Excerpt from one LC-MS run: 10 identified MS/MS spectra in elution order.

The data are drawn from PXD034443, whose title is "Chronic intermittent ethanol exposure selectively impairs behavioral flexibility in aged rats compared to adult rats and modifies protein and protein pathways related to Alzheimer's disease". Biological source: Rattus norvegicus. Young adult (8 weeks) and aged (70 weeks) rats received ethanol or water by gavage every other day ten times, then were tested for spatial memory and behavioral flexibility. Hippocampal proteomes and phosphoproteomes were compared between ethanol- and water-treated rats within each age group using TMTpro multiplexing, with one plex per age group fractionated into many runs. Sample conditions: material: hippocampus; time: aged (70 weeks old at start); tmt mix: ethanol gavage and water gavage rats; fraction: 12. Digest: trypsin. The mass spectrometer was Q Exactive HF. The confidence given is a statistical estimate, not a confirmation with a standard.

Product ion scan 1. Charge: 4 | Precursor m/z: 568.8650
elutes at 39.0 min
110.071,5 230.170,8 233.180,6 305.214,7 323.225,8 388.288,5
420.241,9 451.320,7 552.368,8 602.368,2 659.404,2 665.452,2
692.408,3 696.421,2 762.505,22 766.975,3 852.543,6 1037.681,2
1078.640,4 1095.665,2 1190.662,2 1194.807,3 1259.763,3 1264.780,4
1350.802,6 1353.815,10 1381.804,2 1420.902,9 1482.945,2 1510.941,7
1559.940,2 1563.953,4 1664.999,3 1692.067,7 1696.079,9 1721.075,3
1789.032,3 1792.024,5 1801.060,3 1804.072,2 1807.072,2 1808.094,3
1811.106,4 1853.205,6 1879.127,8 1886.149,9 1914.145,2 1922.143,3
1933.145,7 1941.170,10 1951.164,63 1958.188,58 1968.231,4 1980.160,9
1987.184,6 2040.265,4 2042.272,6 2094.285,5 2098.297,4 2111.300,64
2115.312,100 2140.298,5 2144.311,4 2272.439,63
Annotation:
| m/z | ion |
|---|---|
| 451.320 | y1 |
| 552.368 | y2 |
| 665.452 | y3 |
| 762.505 | y4 |
| 1194.807 | y5 |
| 1420.902 | y7 |
| 1853.205 | y8 |
| 420.241 | b1 |
| 852.543 | b2 |
| 1078.640 | b4 |
| 1510.941 | b5 |
| 1721.075 | b7 |
| 1482.945 | a5 |
| 2272.439 | p |
| 305.214 | whole tag |
Top hit: [TMTpro]-DK[TMTpro]PEK[TMTpro]PLTK[TMTpro]
P(correct): 90%
Runners-up: none
Error: +0.0 ppm
Cleavages seen: 7 of 8

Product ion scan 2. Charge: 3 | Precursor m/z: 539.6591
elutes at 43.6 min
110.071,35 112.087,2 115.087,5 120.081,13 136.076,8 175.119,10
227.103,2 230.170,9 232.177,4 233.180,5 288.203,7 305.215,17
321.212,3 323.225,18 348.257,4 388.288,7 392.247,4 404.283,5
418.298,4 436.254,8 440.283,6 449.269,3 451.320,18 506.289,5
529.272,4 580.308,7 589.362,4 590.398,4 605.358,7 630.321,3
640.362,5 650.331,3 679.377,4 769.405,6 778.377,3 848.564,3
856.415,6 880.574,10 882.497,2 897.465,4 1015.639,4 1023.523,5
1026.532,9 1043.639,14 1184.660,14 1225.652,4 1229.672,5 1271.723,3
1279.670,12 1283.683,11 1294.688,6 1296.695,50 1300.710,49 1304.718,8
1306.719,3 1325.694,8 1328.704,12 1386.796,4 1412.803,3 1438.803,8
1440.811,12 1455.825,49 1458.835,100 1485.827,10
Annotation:
| m/z | ion |
|---|---|
| 451.320 | y1 |
| 848.564 | y4 |
| 392.247 | b1 |
| 640.362 | b3 |
| 769.405 | b4 |
| 897.465 | b5 |
| 590.398 | y2-NH3 |
| 112.087 | immonium R-NH3 |
| 120.081 | immonium F |
| 305.215 | whole tag |
Top hit: [TMTpro]-SFTEQLRK[TMTpro]
P(correct): 90%
Runners-up: none
Error: +0.7 ppm
Cleavages seen: 5 of 7

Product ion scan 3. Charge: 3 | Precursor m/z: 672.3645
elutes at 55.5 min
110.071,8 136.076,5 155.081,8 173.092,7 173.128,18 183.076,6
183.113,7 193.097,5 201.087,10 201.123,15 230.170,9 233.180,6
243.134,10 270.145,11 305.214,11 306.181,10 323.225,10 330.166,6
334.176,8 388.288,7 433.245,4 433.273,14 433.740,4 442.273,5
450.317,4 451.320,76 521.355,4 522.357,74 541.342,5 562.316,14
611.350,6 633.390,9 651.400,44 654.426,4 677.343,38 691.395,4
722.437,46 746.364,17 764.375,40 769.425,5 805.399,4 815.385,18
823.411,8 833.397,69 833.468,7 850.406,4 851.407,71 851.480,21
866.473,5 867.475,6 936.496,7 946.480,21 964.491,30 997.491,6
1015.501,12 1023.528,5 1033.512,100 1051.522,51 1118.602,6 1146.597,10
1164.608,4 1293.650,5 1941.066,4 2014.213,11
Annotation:
| m/z | ion |
|---|---|
| 451.320 | y1 |
| 522.357 | y2 |
| 651.400 | y3 |
| 722.437 | y4 |
| 851.480 | y5 |
| 433.273 | b1 |
| 562.316 | b2 |
| 677.343 | b3 |
| 764.375 | b4 |
| 851.407 | b5 |
| 964.491 | b6 |
| 1051.522 | b7 |
| 1164.608 | b8 |
| 1293.650 | b9 |
| 633.390 | y3-H2O |
| 833.468 | y5-H2O |
| 746.364 | b4-H2O |
| 833.397 | b5-H2O |
| 946.480 | b6-H2O |
| 1033.512 | b7-H2O |
| 1146.597 | b8-H2O |
| 823.411 | a5 |
| 936.496 | a6 |
| 1023.528 | a7 |
| 173.092 | int(EA-CO) |
| 173.128 | int(SL-CO) |
| 183.076 | int(EA-H2O) |
| 183.113 | int(SL-H2O) |
| 201.087 | int(EA) |
| 201.123 | int(SL) |
| 243.134 | int(LE) |
| 330.166 | int(SLE) |
| 305.214 | whole tag |
Top hit: [TMTpro]-QEDSSLSLEAEAK[TMTpro]
P(correct): 99%
Runners-up: none
Error: +0.1 ppm
Cleavages seen: 12 of 12

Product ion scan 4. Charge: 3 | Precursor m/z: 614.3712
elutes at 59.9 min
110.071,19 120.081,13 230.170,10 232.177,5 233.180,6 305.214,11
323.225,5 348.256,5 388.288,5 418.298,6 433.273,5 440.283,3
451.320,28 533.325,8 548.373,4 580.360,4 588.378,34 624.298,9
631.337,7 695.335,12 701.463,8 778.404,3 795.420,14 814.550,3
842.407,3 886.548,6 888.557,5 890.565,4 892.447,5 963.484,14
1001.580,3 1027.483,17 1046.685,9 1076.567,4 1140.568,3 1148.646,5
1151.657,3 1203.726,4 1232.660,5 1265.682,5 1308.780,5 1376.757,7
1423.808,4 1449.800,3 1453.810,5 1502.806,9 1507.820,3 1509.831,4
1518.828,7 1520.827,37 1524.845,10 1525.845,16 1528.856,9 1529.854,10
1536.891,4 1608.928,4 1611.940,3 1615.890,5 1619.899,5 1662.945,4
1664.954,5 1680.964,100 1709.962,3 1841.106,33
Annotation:
| m/z | ion |
|---|---|
| 451.320 | y1 |
| 1046.685 | y3 |
| 1308.780 | y5 |
| 1423.808 | y6 |
| 418.298 | b1 |
| 533.325 | b2 |
| 795.420 | b4 |
| 1841.106 | p |
| 120.081 | immonium F |
| 305.214 | whole tag |
Top hit: [TMTpro]-LDFDYK[TMTpro]K[TMTpro]
P(correct): 90%
Runners-up: none
Error: +0.1 ppm
Cleavages seen: 4 of 6

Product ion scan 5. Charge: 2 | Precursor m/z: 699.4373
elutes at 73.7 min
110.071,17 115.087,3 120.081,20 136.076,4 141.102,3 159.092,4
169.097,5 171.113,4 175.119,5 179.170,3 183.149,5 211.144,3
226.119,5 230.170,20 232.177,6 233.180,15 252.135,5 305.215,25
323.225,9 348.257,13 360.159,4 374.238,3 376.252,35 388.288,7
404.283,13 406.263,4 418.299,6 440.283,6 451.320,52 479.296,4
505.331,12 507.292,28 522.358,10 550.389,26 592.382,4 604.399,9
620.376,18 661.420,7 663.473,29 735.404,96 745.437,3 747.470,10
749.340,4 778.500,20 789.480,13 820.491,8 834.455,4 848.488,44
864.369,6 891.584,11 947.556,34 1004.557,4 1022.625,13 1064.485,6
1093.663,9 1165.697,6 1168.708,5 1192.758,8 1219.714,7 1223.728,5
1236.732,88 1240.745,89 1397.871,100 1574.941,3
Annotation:
| m/z | ion |
|---|---|
| 451.320 | y1 |
| 550.389 | y2 |
| 663.473 | y3 |
| 778.500 | y4 |
| 891.584 | y5 |
| 1022.625 | y6 |
| 376.252 | b1 |
| 507.292 | b2 |
| 620.376 | b3 |
| 735.404 | b4 |
| 848.488 | b5 |
| 947.556 | b6 |
| 348.257 | a1 |
| 479.296 | a2 |
| 592.382 | a3 |
| 820.491 | a5 |
| 1397.871 | p |
| 360.159 | int(MLD) |
| 305.215 | whole tag |
Top hit: [TMTpro]-AMLDIVK[TMTpro]
P(correct): 99%
Runners-up: none
Error: -0.6 ppm
Cleavages seen: 6 of 6

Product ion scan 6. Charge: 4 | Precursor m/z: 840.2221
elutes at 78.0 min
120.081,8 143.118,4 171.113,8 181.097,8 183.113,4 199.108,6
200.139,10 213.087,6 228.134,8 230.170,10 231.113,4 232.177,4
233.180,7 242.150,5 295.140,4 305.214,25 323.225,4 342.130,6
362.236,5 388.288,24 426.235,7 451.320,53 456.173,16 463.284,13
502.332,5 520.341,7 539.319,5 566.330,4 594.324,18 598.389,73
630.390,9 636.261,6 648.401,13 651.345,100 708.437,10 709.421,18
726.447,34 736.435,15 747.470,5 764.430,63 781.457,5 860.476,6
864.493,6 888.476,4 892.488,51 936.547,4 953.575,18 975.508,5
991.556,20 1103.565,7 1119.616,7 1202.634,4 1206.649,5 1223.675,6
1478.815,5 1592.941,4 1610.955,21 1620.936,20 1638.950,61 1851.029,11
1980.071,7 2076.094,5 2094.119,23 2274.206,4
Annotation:
| m/z | ion |
|---|---|
| 451.320 | y1 |
| 598.389 | y2 |
| 726.447 | y3 |
| 953.575 | y5 |
| 362.236 | b1 |
| 463.284 | b2 |
| 594.324 | b3 |
| 651.345 | b4 |
| 764.430 | b5 |
| 892.488 | b6 |
| 991.556 | b7 |
| 1119.616 | b9 |
| 1206.649 | b10 |
| 1638.950 | b11 |
| 1851.029 | b13 |
| 1980.071 | b14 |
| 2094.119 | b15 |
| 708.437 | y3-H2O |
| 709.421 | y3-NH3 |
| 936.547 | y5-NH3 |
| 1620.936 | b11-H2O |
| 2076.094 | b15-H2O |
| 2274.206 | b17-H2O |
| 566.330 | a3 |
| 736.435 | a5 |
| 864.493 | a6 |
| 1610.955 | a11 |
| 143.118 | int(GL-CO) |
| 171.113 | int(GL) |
| 181.097 | int(PT-H2O) |
| 199.108 | int(PT) |
| 200.139 | int(QV-CO) |
| 213.087 | int(PD) |
| 228.134 | int(QV) |
| 242.150 | int(LQ) |
| 342.130 | int(PDE) |
| 426.235 | int(NPTI) |
| 456.173 | int(PDEN) |
| 502.332 | int(SK[TMTpro]-H2O) |
| 520.341 | int(SK[TMTpro]) |
| 539.319 | int(PTINL) |
| 648.401 | int(GASK[TMTpro]) |
| 120.081 | immonium F |
| 305.214 | whole tag |
Top hit: [TMTpro]-GTMGLQVGASK[TMTpro]PDENPTINLQFK[TMTpro]
P(correct): 99%
Runners-up: none
Error: +0.3 ppm
Cleavages seen: 17 of 22

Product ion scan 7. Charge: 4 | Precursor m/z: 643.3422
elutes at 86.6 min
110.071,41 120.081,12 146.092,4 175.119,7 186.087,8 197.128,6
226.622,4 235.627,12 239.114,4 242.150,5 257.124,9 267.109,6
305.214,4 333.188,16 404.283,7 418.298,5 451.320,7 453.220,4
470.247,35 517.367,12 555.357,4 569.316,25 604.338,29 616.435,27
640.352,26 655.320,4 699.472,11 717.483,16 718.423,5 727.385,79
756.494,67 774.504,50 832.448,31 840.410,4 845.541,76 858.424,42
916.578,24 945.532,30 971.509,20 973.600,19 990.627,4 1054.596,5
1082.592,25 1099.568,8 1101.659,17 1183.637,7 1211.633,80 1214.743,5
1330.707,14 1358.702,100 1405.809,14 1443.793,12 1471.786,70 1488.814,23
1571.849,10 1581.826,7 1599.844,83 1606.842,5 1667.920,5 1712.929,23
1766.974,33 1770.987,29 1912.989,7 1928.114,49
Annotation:
| m/z | ion |
|---|---|
| 175.119 | y1 |
| 333.188 | y3 |
| 470.247 | y4 |
| 235.627 | y4++ |
| 569.316 | y5 |
| 640.352 | y6 |
| 727.385 | y7 |
| 858.424 | y8 |
| 971.509 | y9 |
| 1099.568 | y10 |
| 604.338 | b3 |
| 832.448 | b5 |
| 945.532 | b6 |
| 1082.592 | b7 |
| 1211.633 | b8 |
| 1358.702 | b9 |
| 1471.786 | b10 |
| 1599.844 | b11 |
| 1712.929 | b12 |
| 453.220 | y4-NH3 |
| 226.622 | y4-H2O++ |
| 840.410 | y8-H2O |
| 1581.826 | b11-H2O |
| 1912.989 | b14-H2O |
| 1054.596 | a7 |
| 1183.637 | a8 |
| 1330.707 | a9 |
| 1443.793 | a10 |
| 1571.849 | a11 |
| 186.087 | int(GQ) |
| 239.114 | int(HT) |
| 242.150 | int(LQ) |
| 267.109 | int(HE) |
| 110.071 | immonium H |
| 120.081 | immonium F |
| 305.214 | whole tag |
Top hit: [TMTpro]-NGQVELHEFLQLMSAVHTGR
P(correct): 99%
Runners-up: none
Error: +0.0 ppm
Cleavages seen: 15 of 19

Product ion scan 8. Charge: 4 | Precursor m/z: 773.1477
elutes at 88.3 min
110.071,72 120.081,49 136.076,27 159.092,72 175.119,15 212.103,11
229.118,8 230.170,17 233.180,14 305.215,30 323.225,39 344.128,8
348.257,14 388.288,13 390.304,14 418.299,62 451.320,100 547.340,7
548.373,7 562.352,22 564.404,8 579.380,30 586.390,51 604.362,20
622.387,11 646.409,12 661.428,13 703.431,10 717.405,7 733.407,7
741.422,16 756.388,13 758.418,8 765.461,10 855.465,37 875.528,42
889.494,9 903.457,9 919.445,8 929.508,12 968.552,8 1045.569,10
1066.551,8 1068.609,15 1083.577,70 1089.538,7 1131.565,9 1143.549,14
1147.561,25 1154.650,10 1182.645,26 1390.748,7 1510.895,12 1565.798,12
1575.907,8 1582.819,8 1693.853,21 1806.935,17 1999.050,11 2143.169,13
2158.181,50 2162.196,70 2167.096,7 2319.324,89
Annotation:
| m/z | ion |
|---|---|
| 451.320 | y1 |
| 579.380 | y2 |
| 765.461 | y3 |
| 418.299 | b1 |
| 586.390 | b3 |
| 929.508 | b6 |
| 1089.538 | b7 |
| 562.352 | y2-NH3 |
| 390.304 | a1 |
| 344.128 | int(PMD) |
| 110.071 | immonium H |
| 159.092 | immonium W |
| 305.215 | whole tag |
Top hit: [TMTpro]-LPAPMDC[Carbamidomethyl]PAGLHQLMLDC[Carbamidomethyl]WQK[TMTpro]
P(correct): 90%
Runners-up: none
Error: +0.0 ppm
Cleavages seen: 7 of 20

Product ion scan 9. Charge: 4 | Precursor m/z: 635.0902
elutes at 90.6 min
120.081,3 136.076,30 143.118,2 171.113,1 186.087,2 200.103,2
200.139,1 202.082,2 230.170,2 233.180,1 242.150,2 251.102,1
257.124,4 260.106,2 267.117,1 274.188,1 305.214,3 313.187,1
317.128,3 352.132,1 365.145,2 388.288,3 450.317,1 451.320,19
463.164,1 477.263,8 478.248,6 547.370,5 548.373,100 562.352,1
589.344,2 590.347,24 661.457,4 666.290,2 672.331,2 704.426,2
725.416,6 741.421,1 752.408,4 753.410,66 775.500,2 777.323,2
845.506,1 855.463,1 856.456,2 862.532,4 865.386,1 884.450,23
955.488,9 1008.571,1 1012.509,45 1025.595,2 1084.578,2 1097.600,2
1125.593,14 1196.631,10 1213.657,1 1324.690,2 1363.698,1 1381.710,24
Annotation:
| m/z | ion |
|---|---|
| 451.320 | y1 |
| 548.373 | y2 |
| 661.457 | y3 |
| 775.500 | y4 |
| 862.532 | y5 |
| 1025.595 | y6 |
| 1213.657 | y8 |
| 477.263 | b2 |
| 590.347 | b3 |
| 753.410 | b4 |
| 884.450 | b5 |
| 955.488 | b6 |
| 1012.509 | b7 |
| 1125.593 | b8 |
| 1196.631 | b9 |
| 1324.690 | b10 |
| 1381.710 | b11 |
| 845.506 | y5-NH3 |
| 1008.571 | y6-NH3 |
| 1363.698 | b11-H2O |
| 562.352 | a3 |
| 725.416 | a4 |
| 856.456 | a5 |
| 1097.600 | a8 |
| 143.118 | int(GL-CO) |
| 171.113 | int(GL) |
| 186.087 | int(QG) |
| 200.103 | int(AQ) |
| 202.082 | int(SN) |
| 242.150 | int(AGL) |
| 251.102 | int(YS) |
| 257.124 | int(AQG) |
| 260.106 | int(MAG) |
| 313.187 | int(LAQ) |
| 317.128 | int(QGM) |
| 352.132 | int(GMY) |
| 365.145 | int(YSN) |
| 136.076 | immonium Y |
| 305.214 | whole tag |
Top hit: [TMTpro]-GDLYMAGLAQGMYSNLPK[TMTpro]
P(correct): 99%
Runners-up: none
Error: +0.1 ppm
Cleavages seen: 16 of 17

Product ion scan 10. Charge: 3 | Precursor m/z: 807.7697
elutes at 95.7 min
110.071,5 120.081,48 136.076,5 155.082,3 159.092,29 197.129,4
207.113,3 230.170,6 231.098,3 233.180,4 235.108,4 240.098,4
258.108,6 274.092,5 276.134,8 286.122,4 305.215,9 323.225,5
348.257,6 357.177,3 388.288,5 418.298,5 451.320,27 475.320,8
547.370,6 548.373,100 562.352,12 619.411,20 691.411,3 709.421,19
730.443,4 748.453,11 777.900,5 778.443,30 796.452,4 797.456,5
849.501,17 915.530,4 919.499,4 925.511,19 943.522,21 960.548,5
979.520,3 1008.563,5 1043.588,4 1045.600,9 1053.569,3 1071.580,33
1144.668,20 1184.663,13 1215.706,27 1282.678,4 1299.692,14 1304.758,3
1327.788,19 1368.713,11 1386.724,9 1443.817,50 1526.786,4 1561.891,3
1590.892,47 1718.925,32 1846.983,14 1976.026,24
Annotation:
| m/z | ion |
|---|---|
| 451.320 | y1 |
| 548.373 | y2 |
| 619.411 | y3 |
| 748.453 | y4 |
| 849.501 | y5 |
| 475.320 | b2 |
| 562.352 | b3 |
| 709.421 | b4 |
| 796.452 | b5 |
| 943.522 | b6 |
| 1071.580 | b7 |
| 1184.663 | b8 |
| 1299.692 | b9 |
| 1386.724 | b10 |
| 730.443 | y4-H2O |
| 691.411 | b4-H2O |
| 778.443 | b5-H2O |
| 925.511 | b6-H2O |
| 1053.569 | b7-H2O |
| 1368.713 | b10-H2O |
| 915.530 | a6 |
| 1043.588 | a7 |
| 207.113 | int(SF-CO) |
| 231.098 | int(TE) |
| 235.108 | int(SF) |
| 276.134 | int(FQ) |
| 357.177 | int(QLD) |
| 120.081 | immonium F |
| 159.092 | immonium W |
| 305.215 | whole tag |
Top hit: [TMTpro]-GLSFSFQLDSWTEAPK[TMTpro]
P(correct): 99%
Runners-up: none
Error: -0.0 ppm
Cleavages seen: 14 of 15